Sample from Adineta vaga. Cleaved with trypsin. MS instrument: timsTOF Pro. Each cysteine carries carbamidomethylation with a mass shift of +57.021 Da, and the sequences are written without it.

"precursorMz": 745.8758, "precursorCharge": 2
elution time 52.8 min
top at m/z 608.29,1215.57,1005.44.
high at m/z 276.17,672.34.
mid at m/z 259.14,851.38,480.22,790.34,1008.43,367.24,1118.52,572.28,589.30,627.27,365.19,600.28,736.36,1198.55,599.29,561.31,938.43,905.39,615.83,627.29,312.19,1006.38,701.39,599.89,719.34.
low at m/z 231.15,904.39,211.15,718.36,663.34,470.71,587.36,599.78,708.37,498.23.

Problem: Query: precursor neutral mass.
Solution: 1489.737 Da; that is (m/z − 1.00728) times 2.

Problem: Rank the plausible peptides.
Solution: FKPITNYFDAM[Oxidation]K
Chance of being right: 99%
Other possibilities: nothing close

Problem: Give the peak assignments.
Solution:
- 211.15: PI internal
- 259.14: b2-NH3+
- 276.17: b2+
- 312.19: PIT internal
- 365.19: y3+
- 480.22: y4+
- 587.36: b5+
- 589.30: PITNY internal
- 599.29: b10++
- 599.78: y10-NH3++
- 608.29: y10++
- 627.27: y5+
- 663.34: y11-H2O++
- 672.34: y11++
- 701.39: b6+
- 736.36: PITNYF internal
- 790.34: y6+
- 904.39: y7+
- 1005.44: y8+
- 1118.52: y9+
- 1198.55: y10-NH3+
- 1215.57: y10+